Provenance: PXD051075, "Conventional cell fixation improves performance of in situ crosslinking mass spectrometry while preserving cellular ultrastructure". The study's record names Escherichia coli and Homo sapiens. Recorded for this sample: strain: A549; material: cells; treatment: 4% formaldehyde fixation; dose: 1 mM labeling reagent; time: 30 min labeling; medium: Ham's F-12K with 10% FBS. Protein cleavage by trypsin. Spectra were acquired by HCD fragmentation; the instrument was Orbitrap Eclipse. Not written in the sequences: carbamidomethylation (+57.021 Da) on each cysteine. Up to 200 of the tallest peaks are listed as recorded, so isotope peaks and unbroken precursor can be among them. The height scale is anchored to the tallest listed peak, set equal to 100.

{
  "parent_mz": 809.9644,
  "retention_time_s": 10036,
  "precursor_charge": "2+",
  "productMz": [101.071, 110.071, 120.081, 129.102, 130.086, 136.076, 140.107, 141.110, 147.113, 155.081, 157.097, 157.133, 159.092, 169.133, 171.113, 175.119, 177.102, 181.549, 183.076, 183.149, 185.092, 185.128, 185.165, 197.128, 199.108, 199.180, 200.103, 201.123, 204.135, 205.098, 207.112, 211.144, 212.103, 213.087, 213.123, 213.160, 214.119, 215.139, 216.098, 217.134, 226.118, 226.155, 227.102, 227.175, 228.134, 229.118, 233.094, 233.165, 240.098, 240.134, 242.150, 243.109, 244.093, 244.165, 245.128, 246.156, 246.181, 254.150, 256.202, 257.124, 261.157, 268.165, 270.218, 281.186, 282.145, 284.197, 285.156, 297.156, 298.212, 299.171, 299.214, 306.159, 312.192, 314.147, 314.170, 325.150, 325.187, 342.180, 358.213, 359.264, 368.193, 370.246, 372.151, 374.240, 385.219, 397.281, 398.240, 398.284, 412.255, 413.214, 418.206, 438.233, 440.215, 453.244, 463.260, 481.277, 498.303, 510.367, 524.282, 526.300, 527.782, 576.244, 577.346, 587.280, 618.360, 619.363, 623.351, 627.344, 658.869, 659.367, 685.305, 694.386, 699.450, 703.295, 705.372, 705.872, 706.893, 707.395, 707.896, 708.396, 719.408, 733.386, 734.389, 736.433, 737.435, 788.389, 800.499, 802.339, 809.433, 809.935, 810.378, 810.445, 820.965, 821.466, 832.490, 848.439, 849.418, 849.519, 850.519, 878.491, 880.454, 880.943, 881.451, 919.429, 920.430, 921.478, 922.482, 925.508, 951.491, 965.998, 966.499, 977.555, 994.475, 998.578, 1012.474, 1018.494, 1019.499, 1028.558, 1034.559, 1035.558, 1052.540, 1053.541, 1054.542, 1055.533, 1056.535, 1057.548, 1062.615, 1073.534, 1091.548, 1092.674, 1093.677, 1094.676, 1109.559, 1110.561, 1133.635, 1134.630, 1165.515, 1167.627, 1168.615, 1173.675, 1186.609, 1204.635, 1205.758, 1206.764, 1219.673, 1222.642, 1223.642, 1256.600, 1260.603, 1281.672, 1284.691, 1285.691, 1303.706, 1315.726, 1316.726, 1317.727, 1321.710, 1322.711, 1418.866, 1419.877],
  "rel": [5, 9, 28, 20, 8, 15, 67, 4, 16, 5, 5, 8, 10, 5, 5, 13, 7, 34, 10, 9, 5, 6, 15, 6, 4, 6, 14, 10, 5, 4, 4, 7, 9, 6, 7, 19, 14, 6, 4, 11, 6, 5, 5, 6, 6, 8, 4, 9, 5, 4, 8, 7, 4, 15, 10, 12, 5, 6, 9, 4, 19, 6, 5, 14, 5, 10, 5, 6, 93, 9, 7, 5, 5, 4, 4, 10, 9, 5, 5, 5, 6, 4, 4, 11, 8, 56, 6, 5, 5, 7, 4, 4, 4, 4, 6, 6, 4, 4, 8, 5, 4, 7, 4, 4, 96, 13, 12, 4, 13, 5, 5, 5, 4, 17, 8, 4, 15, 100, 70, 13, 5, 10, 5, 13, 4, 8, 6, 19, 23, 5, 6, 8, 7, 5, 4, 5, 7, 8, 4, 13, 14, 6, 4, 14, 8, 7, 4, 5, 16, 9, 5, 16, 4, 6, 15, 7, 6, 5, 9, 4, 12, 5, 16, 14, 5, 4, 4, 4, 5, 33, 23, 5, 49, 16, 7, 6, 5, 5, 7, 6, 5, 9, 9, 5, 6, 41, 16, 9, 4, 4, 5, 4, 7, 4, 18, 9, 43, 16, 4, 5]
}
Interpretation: LK(+56.03)VLGTAFDPFLGGK, strong
Mods: propionylation on K2
Molecular formula: C78H123N17O20
Monoisotopic mass: 1617.9130 Da
Precursor error: +0.8 ppm
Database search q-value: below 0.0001
Taxon: Homo sapiens
Order not fixed by the main ion series: L1-K2, P10-F11
Marked peaks: 120.081 = imm(F), 129.102 = y1-18, 130.086 = y1-17, 147.113 = y1, 204.135 = y2, 228.134 = internal LGG, 261.157 = y3, 270.218 = a2, 281.186 = b2-17, 298.212 = b2, 299.214 = b2 isotope, 358.213 = internal PFL, 374.240 = y4, 397.281 = b3, 398.284 = b3 isotope, 510.367 = b4, 618.360 = y6, 619.363 = y6 isotope, 623.351 = b11^2, 733.386 = y7, 734.389 = y7 isotope, 880.454 = y8, 881.451 = y8 isotope, 951.491 = y9, 1052.540 = y10, 1053.541 = y10 isotope, 1091.548 = y11-18, 1109.559 = y11, 1110.561 = y11 isotope, 1204.635 = y12-18, 1222.642 = y12, 1223.642 = y12 isotope, 1303.706 = y13-18, 1321.710 = y13, 1322.711 = y13 isotope